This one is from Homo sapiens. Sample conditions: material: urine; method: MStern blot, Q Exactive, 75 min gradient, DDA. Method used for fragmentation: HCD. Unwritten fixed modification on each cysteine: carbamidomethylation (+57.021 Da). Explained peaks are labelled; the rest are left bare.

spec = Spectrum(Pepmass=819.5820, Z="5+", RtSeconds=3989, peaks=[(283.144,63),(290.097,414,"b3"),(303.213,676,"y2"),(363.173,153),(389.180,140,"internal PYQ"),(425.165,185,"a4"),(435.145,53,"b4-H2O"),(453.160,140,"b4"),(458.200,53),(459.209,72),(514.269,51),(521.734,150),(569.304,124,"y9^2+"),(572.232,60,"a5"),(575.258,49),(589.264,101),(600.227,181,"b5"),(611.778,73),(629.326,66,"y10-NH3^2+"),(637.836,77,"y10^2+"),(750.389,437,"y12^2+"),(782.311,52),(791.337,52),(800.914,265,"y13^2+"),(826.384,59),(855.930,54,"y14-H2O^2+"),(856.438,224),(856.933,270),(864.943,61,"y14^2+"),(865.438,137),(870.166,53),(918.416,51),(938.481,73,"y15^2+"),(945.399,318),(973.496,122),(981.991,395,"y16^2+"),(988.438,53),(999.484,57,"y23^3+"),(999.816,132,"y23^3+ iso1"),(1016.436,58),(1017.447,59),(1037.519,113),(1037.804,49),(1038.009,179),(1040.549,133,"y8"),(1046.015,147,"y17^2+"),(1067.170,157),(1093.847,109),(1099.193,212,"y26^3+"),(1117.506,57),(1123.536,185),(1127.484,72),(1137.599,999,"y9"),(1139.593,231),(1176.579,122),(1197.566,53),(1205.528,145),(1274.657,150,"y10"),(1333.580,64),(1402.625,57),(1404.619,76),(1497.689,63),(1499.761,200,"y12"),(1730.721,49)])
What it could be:
1) SSDYFQAPSDYRYYPYQSFQTPQHPSFLFQDKR (0.90)
PTMs: none; Theoretical neutral mass: 4092.8707 Da; Error: +0.7 ppm; Bonds covered: 15 of 32; Source protein: Galectin-3-binding protein (LGALS3BP, Q08380); Location: 443-475; Species: Homo sapiens; Measured neutral mass: 4092.874 Da; Stretches of unproven order: S1-D3, Q6-A7, P8-D10, Y11-Y16, P22-Q23, S26-D31, K32-R33